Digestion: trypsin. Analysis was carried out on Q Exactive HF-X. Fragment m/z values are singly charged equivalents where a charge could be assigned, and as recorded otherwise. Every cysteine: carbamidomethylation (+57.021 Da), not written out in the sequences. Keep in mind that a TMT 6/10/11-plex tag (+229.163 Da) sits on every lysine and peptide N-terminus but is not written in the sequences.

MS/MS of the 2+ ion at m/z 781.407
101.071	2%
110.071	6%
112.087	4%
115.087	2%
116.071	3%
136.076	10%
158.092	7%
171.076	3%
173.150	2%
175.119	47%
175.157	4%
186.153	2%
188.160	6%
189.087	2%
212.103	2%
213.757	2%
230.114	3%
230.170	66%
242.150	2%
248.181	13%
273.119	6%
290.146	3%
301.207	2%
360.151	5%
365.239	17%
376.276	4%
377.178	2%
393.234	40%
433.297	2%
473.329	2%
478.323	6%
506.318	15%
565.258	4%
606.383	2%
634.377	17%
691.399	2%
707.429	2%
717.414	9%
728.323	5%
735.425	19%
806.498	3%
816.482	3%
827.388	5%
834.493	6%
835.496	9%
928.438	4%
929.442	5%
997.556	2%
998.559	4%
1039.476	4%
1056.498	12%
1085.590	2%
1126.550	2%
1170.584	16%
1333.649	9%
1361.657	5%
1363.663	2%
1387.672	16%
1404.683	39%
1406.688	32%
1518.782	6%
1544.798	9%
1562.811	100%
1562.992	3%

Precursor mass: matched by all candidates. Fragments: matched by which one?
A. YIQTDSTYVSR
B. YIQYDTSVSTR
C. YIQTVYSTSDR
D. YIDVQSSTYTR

The answer is C. A count of matched b and y ions gives 9 for A, 7 for B, 14 for C and 5 for D.

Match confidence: almost certain
Fragment matches:
- 175.119: y1
- 290.146: y2
- 377.178: y3
- 565.258: y5
- 728.323: y6
- 827.388: y7
- 928.438: y8
- 1056.498: y9
- 393.234: b1
- 506.318: b2
- 634.377: b3
- 735.425: b4
- 834.493: b5
- 997.556: b6
- 158.092: y1-NH3
- 273.119: y2-NH3
- 360.151: y3-NH3
- 1039.476: y9-NH3
- 717.414: b4-H2O
- 816.482: b5-H2O
- 365.239: a1
- 478.323: a2
- 606.383: a3
- 707.429: a4
- 806.498: a5
- 171.076: internal ST-H2O
- 189.087: internal ST
- 212.103: internal QT-H2O
- 230.114: internal QT
- 242.150: internal IQ
- 101.071: imm Q
- 112.087: imm R-NH3
- 136.076: imm Y
- 230.170: tag ion